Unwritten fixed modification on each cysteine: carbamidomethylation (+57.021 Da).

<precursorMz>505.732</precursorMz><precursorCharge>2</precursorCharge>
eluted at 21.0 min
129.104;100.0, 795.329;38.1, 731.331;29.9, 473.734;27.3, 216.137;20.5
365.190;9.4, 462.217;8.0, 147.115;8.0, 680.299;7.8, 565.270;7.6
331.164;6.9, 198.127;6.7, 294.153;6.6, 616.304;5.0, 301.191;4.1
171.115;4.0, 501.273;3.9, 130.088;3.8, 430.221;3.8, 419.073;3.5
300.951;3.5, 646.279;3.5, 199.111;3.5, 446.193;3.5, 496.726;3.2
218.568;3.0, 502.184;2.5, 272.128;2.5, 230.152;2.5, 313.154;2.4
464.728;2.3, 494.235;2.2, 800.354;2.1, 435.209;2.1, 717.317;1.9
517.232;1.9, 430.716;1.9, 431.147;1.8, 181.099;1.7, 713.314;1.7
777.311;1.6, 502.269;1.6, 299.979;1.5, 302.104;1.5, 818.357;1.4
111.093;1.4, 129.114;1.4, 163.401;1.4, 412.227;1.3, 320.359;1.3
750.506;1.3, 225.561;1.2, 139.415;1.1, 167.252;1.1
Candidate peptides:
#1 SKDDAEAM[+15.9949]K | secure, 99%
Mods: oxidation on M8; Formula: C39H67N11O18S; Explained intensity: 88%; Bond coverage: 8 of 8; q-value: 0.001; Species: Carnobacterium divergens; Measured neutral mass: 1009.449 Da
Fragment matches:
129.104;100.0 <y1-H2O>, 795.329;38.1 <y7>, 731.331;29.9 <y7-CH4SO>, 473.734;27.3 <precursor-CH4SO++>, 216.137;20.5 <b2>
365.190;9.4 <y3>, 462.217;8.0 <y8++>, 147.115;8.0 <y1>, 680.299;7.8 <y6>, 565.270;7.6 <y5>
331.164;6.9 <b3>, 198.127;6.7 <b2-H2O>, 294.153;6.6 <y2>, 616.304;5.0 <y6-CH4SO>, 301.191;4.1 <y3-CH4SO>
171.115;4.0 <?>, 501.273;3.9 <y5-CH4SO>, 130.088;3.8 <y1-NH3>, 430.221;3.8 <?>, 419.073;3.5 <?>
300.951;3.5 <?>, 646.279;3.5 <b6>, 199.111;3.5 <b2-NH3>, 446.193;3.5 <b4>, 496.726;3.2 <precursor-H2O++>
218.568;3.0 <?>, 502.184;2.5 <?>, 272.128;2.5 <internal AEA>, 230.152;2.5 <y2-CH4SO>, 313.154;2.4 <b3-H2O>
464.728;2.3 <?>, 494.235;2.2 <y4>, 800.354;2.1 <b8-CH4SO>, 435.209;2.1 <?>, 717.317;1.9 <b7>
517.232;1.9 <b5>, 430.716;1.9 <?>, 431.147;1.8 <internal DDAE>, 181.099;1.7 <?>, 713.314;1.7 <?>
777.311;1.6 <y7-H2O>, 502.269;1.6 <?>, 299.979;1.5 <?>, 302.104;1.5 <internal DDA>, 818.357;1.4 <?>
111.093;1.4 <?>, 129.114;1.4 <?>, 163.401;1.4 <?>, 412.227;1.3 <?>, 320.359;1.3 <?>
750.506;1.3 <?>, 225.561;1.2 <?>, 139.415;1.1 <?>, 167.252;1.1 <?>

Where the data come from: Sample details: material: bacterial cells; medium: meat simulation medium; time: exponential growth phase. The peptides result from digestion with trypsin. Fragment spectra were generated by HCD and measured on Q Exactive HF-X.